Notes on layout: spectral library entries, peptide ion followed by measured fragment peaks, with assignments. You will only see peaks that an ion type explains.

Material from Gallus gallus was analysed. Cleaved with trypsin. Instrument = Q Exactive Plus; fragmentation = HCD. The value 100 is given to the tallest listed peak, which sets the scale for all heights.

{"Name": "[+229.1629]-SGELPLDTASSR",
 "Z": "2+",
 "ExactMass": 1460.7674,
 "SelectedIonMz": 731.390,
 "ions": [[112.0871, 7, "immonium R-NH3"], [158.0922, 12, "y1-NH3"], [175.1190, 29, "y1"], [230.1701, 76, "tag ion"], [245.1244, 9, "y2-NH3"], [262.1504, 8, "y2"], [289.2074, 8, "a1"], [317.2019, 18, "b1"], [326.1711, 17, "int PLD"], [332.1552, 9, "y3-NH3"], [374.2243, 6, "b2"], [420.2230, 6, "y4"], [427.2155, 7, "int PLDT"], [475.2707, 6, "a3"], [503.2657, 64, "b3"], [521.2675, 100, "y5"], [588.3569, 12, "a4"], [616.3498, 58, "b4"], [636.2889, 8, "y6"], [713.3950, 6, "b5"], [722.3810, 41, "parent-H2O++"], [826.4755, 7, "b6"], [829.4168, 6, "y8-NH3"], [846.4293, 30, "y8"], [941.5149, 46, "b7"], [959.5274, 17, "y9"], [1113.5920, 6, "b9"], [1145.5858, 18, "y11"]]}
Confidence: confident, 99%

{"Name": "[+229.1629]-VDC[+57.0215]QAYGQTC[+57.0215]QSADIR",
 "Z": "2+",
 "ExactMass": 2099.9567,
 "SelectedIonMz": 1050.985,
 "ions": [[112.0872, 2, "immonium R-NH3"], [158.0923, 3, "y1-NH3"], [175.1187, 19, "y1"], [230.1700, 32, "tag ion"], [271.1755, 5, "y2-NH3"], [288.2026, 100, "y2"], [289.0981, 2, "int C[+57.0215]Q"], [301.2428, 13, "a1"], [329.2376, 12, "b1"], [386.2046, 2, "y3-NH3"], [403.2309, 2, "y3"], [444.2650, 27, "b2"], [561.3021, 3, "y5"], [576.3016, 4, "a3"], [604.2914, 6, "b3"], [689.3618, 3, "y6"], [704.3602, 6, "a4"], [732.3522, 13, "b4"], [775.3905, 5, "a5"], [803.3943, 17, "b5"], [849.3829, 4, "y7"], [938.4644, 6, "a6"], [950.4405, 3, "y8"], [966.4535, 12, "b6"], [1023.4724, 5, "b7"], [1041.9791, 4, "parent-H2O++"], [1042.4730, 9, "parent-NH3++"], [1135.5093, 8, "y10"], [1151.5320, 7, "b8"], [1252.5914, 2, "b9"], [1298.5659, 6, "y11"], [1369.6112, 6, "y12"], [1497.6830, 2, "y13"], [1657.7062, 7, "y14"], [1698.7192, 2, "b13"], [1772.7184, 4, "y15"], [1813.7545, 10, "b14"]]}
Confidence: confident, 99%

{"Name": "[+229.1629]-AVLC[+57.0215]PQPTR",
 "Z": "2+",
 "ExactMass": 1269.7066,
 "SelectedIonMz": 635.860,
 "ions": [[133.0430, 21, "immonium C(cam)"], [175.1188, 45, "y1"], [226.1174, 21, "int PQ"], [230.1693, 100, "tag ion"], [273.2127, 22, "a1"], [301.2070, 43, "b1"], [356.1921, 61, "y3-NH3"], [400.2755, 73, "b2"], [513.3594, 41, "b3"], [581.2986, 16, "y5-NH3"], [598.3307, 27, "y5"], [645.3941, 26, "a4"], [673.3901, 68, "b4"], [758.3575, 26, "y6"], [871.4376, 21, "y7"], [898.4968, 37, "b6"], [970.5164, 32, "y8"]]}
Confidence: confident, 99%

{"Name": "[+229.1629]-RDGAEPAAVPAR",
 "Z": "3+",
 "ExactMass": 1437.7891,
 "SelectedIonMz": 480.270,
 "ions": [[102.0553, 20, "immonium E"], [112.0871, 10, "immonium R-NH3"], [141.1019, 24, "int PA-CO"], [158.0924, 12, "y1-NH3"], [169.0969, 38, "int PA"], [172.1073, 7, "y3++"], [175.1187, 75, "y1"], [227.1013, 5, "int EP"], [229.1290, 11, "y2-NH3"], [230.1694, 8, "tag ion"], [240.1337, 19, "int PAA"], [251.1521, 28, "b2++"], [279.6633, 15, "b3++"], [315.1811, 15, "b4++"], [326.1815, 56, "y3-NH3"], [339.2008, 8, "int PAAV"], [341.2061, 15, "y7++"], [343.2081, 59, "y3"], [379.7026, 92, "b5++"], [428.2290, 40, "b6++"], [442.2755, 23, "y4"], [463.7477, 64, "b7++"], [474.2661, 7, "parent-H2O+++"], [474.6029, 9, "parent-H2O+++ M+1"], [499.2664, 84, "b8++"], [513.3138, 53, "y5"], [541.2936, 25, "b3-NH3"], [548.8003, 26, "b9++"], [584.3491, 56, "y6"], [601.3611, 7, "a4"], [612.3303, 33, "b4-NH3"], [629.3535, 9, "b4"], [681.4036, 100, "y7"], [730.3992, 13, "a5"], [741.3701, 27, "b5-NH3"], [758.3979, 21, "b5"], [926.4893, 5, "b7"], [938.4982, 12, "y10"], [997.5218, 17, "b8"]]}
Confidence: confident, 99%

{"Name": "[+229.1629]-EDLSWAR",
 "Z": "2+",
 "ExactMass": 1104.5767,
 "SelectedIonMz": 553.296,
 "ions": [[112.0872, 17, "immonium R-NH3"], [158.0921, 27, "y1-NH3"], [159.0913, 72, "immonium W"], [175.1186, 100, "y1"], [201.1228, 5, "int LS"], [229.1303, 20, "y2-NH3"], [230.1697, 94, "tag ion"], [246.1552, 5, "y2"], [331.2160, 7, "a1"], [359.2115, 22, "b1"], [415.2060, 9, "y3-NH3"], [432.2336, 6, "y3"], [474.2378, 71, "b2"], [519.2681, 9, "y4"], [544.2885, 15, "parent-H2O++"], [559.3262, 5, "a3"], [587.3232, 30, "b3"], [632.3489, 72, "y5"], [646.3627, 8, "a4"], [656.3490, 18, "b4-H2O"], [674.3542, 65, "b4"], [747.3774, 19, "y6"], [832.4434, 15, "a5"], [842.4228, 10, "b5-H2O"], [860.4362, 22, "b5"]]}
Confidence: confident, 99%